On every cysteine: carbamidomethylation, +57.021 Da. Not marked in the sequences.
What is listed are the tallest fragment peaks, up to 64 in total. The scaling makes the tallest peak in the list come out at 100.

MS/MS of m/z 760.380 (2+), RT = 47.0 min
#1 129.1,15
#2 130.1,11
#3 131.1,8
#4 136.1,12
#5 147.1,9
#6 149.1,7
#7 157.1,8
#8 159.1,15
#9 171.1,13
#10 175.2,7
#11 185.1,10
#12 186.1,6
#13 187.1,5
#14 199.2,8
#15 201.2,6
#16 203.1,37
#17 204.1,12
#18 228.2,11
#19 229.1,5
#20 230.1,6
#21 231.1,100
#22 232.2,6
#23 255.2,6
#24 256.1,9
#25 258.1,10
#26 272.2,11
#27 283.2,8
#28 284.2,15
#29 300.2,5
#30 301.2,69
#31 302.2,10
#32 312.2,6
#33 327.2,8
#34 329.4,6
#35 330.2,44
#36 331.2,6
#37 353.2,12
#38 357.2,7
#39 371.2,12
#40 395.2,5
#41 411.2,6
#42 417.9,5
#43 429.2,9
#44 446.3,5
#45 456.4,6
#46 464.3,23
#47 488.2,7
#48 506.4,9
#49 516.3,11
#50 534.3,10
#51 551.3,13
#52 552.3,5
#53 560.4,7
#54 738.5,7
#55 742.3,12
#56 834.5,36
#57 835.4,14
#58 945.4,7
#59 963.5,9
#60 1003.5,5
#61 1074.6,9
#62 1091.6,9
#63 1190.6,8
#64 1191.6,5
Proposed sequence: TEVVQEPWSYPGK
Confidence: 99%
Elemental formula: C70H102N16O22 | Monoisotopic mass: 1518.7355 Da | Backbone bonds with an ion: 10 of 12 | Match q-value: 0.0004 | Protein's organism: Trypanosoma brucei | Order taken from the database: T1-E2, P7-W8
Ions assigned:
#1 129.1,15 <y1-H2O>
#2 130.1,11 <?>
#3 131.1,8 <?>
#4 136.1,12 <Y immonium>
#5 147.1,9 <y1>
#6 149.1,7 <?>
#7 157.1,8 <?>
#8 159.1,15 <W immonium>
#9 171.1,13 <?>
#10 175.2,7 <?>
#11 185.1,10 <?>
#12 186.1,6 <?>
#13 187.1,5 <?>
#14 199.2,8 <?>
#15 201.2,6 <?>
#16 203.1,37 <a2>
#17 204.1,12 <y2>
#18 228.2,11 <?>
#19 229.1,5 <?>
#20 230.1,6 <?>
#21 231.1,100 <b2>
#22 232.2,6 <?>
#23 255.2,6 <?>
#24 256.1,9 <?>
#25 258.1,10 <?>
#26 272.2,11 <?>
#27 283.2,8 <y3-H2O>
#28 284.2,15 <y3-NH3>
#29 300.2,5 <?>
#30 301.2,69 <y3>
#31 302.2,10 <?>
#32 312.2,6 <b3-H2O>
#33 327.2,8 <?>
#34 329.4,6 <?>
#35 330.2,44 <b3>
#36 331.2,6 <?>
#37 353.2,12 <?>
#38 357.2,7 <?>
#39 371.2,12 <?>
#40 395.2,5 <?>
#41 411.2,6 <b4-H2O>
#42 417.9,5 <y7 2+>
#43 429.2,9 <b4>
#44 446.3,5 <y4-H2O>
#45 456.4,6 <?>
#46 464.3,23 <y4>
#47 488.2,7 <?>
#48 506.4,9 <?>
#49 516.3,11 <?>
#50 534.3,10 <y5-NH3>
#51 551.3,13 <y5>
#52 552.3,5 <y5 isotope>
#53 560.4,7 <?>
#54 738.5,7 <?>
#55 742.3,12 <?>
#56 834.5,36 <y7>
#57 835.4,14 <y7 isotope>
#58 945.4,7 <y8-H2O>
#59 963.5,9 <y8>
#60 1003.5,5 <?>
#61 1074.6,9 <y9-NH3>
#62 1091.6,9 <y9>
#63 1190.6,8 <y10>
#64 1191.6,5 <?>

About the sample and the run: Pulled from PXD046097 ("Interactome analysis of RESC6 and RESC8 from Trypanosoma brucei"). The sample under study is from Trypanosoma brucei. Recorded for this sample: strain: procyclic form 29-13; material: mitochondrial extract; extract: streptavidin pulldown of biotinylated proteins; genotype: RESC8-TurboID, RESC14 RNAi. Proteolysis: trypsin. Data were collected with HCD fragmentation on Orbitrap Fusion Lumos. Fragment masses are of low resolution, good to about 0.5 m/z.